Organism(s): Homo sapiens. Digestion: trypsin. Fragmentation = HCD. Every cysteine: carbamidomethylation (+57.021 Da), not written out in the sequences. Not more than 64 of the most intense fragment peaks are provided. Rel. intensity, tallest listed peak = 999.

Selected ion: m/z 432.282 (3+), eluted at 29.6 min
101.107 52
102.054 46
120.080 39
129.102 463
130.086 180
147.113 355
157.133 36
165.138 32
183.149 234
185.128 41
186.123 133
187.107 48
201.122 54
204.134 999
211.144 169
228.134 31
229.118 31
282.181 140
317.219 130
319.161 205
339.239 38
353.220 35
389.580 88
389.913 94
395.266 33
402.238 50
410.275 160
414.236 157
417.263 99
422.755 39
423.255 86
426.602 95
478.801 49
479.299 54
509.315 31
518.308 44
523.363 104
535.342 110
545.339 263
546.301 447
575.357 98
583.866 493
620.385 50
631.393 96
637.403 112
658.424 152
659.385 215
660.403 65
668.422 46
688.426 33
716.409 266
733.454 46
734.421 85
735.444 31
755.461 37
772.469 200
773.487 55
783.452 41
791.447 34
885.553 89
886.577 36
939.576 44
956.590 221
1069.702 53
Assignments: [(147.113, "y1 +K"), (545.339, "y4 +IRE"), (658.424, "y5 +I"), (772.469, "y6 +N"), (885.553, "y7 +L"), (956.590, "y8 +A"), (478.801, "y8(2+)"), (535.342, "y9(2+) +I"), (583.866, "y10(2+) +P"), (389.580, "y10(3+)"), (339.239, "b3 +KPI"), (410.275, "b4 +A"), (523.363, "b5 +L"), (637.403, "b6 +N"), (129.102, "y1-H2O"), (130.086, "y1-NH3"), (575.357, "y10-NH3(2+)"), (101.107, "a1"), (426.602, "parent-NH3(3+)"), (282.181, "internal-PIA"), (395.266, "internal-PIAL"), (102.054, "imm E"), (389.913, "y10(3+) M+1"), (479.299, "y8(2+) M+1")]
Leading candidate: KPIALNIIREK
Conf.: probable, 90%
Mods: none; Molecular formula: C59H107N17O15; Cleavages seen: 8 of 10; Measured neutral mass: 1293.824 Da; Order taken from the database: I8-E10